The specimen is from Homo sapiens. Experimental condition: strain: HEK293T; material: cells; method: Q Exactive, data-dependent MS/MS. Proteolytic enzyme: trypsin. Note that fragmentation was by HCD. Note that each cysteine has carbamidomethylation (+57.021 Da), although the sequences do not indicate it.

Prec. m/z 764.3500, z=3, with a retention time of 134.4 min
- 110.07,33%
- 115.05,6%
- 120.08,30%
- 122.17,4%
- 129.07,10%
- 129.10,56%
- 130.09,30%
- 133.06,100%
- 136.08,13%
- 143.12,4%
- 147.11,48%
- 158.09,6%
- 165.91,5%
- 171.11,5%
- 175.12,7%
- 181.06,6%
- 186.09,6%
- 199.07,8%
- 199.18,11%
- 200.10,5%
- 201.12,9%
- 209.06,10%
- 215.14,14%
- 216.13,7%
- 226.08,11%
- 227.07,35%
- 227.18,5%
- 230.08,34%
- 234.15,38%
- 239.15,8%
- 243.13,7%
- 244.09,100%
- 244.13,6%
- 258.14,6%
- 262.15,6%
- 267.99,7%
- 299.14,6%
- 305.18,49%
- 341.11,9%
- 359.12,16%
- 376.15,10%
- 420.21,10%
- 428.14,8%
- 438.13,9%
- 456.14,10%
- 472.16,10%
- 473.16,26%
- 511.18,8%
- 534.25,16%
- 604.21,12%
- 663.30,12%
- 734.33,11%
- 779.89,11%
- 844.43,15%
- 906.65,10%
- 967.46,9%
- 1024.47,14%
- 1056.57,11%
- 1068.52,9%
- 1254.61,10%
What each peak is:
y1 147.11
y2 234.15
y3 305.18
y4 420.21
y5 534.25
y6 663.30
y7 734.33
y14^2+ 779.89
y15^2+ 844.43
y18^2+ 1024.47
b2 244.09
b3 359.12
b4 473.16
b5 604.21
y1-H2O 129.10
y1-NH3 130.09
y2-H2O 216.13
b2-H2O 226.08
b2-NH3 227.07
b3-H2O 341.11
b4-NH3 456.14
int. QA 200.10
int. EL-CO 215.14
int. DN 230.08
int. EL 243.13
Shortlist:
1. DQDNMQ[+0.9840]AELNRLQAENDASK - fair
2. DQDNMQAELNRLQ[+0.9840]AENDASK - speculative
3. DQDNMQAELN[+0.9840]RLQAENDASK - speculative
The site of the modification is ambiguous.
From protein: Kinesin-1 heavy chain (KIF5B, P33176) | Protein positions: 466-485 | Protein's organism: Homo sapiens